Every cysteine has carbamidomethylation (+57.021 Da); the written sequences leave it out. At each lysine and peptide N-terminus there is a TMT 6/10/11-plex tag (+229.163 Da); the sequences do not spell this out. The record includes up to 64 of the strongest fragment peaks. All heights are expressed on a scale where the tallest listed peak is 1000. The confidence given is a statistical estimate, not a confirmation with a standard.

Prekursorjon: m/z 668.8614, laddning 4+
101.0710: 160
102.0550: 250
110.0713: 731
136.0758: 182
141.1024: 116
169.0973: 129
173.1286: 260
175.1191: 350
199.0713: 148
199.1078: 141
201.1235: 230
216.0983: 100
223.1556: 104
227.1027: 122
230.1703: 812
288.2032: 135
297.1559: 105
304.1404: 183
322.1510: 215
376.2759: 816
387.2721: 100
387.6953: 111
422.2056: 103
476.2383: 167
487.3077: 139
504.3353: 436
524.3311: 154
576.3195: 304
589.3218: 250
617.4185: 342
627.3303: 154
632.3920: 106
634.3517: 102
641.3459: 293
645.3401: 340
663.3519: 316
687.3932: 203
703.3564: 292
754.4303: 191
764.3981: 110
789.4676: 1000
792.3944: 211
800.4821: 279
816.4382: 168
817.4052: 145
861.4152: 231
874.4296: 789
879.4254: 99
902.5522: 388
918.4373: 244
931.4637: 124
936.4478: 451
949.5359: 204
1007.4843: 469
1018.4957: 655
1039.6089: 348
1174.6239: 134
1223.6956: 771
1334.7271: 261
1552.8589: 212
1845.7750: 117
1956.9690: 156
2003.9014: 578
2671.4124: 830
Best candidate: SGTTSESGALSLEPSHIGDLQK [0.99]
Modified residues: only the fixed ones | Elemental formula: C108[13C]8H192N28[15N]2O41 | Theoretical neutral mass: 2671.4070 Da | Error: +3.5 ppm | Intensity explained: 58% | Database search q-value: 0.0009 | Species: Homo sapiens | Measured neutral mass: 2671.416 Da
Fragment assignments: 789.47 y5, 376.28 y1, 230.17 intact tag, 1223.70 y9, 110.07 imm. H, 1007.48 b9, 936.45 b8, 504.34 y2, 902.55 y6, 1039.61 y7, 617.42 y3, 645.34 b5-H2O, 663.35 b5, 576.32 b4, 1334.73 y10-H2O, 173.13 int. LS-CO, 102.06 imm. E, 918.44 b8-H2O, 861.42 b7-H2O, 201.12 int. LS, 322.15 int. PSH, 1552.86 y12, 792.39 b6, 304.14 int. PSH-H2O, 101.07 imm. Q, 199.11 int. EP-CO, 487.31 y2-NH3, 227.10 int. EP, 764.40 a6, 216.10 int. SGA, 879.43 b7

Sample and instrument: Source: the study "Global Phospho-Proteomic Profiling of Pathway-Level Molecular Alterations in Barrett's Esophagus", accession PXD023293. Origin (species): Homo sapiens. Sample conditions: material: esophageal biopsy; multiplexed: Barrett's esophagus, paired adjacent normal and non-Barrett's control biopsies. The protease here was trypsin. Instrument | Q Exactive HF-X. Multiply charged fragments may be listed at their singly charged m/z, since the data were charge-deconvoluted.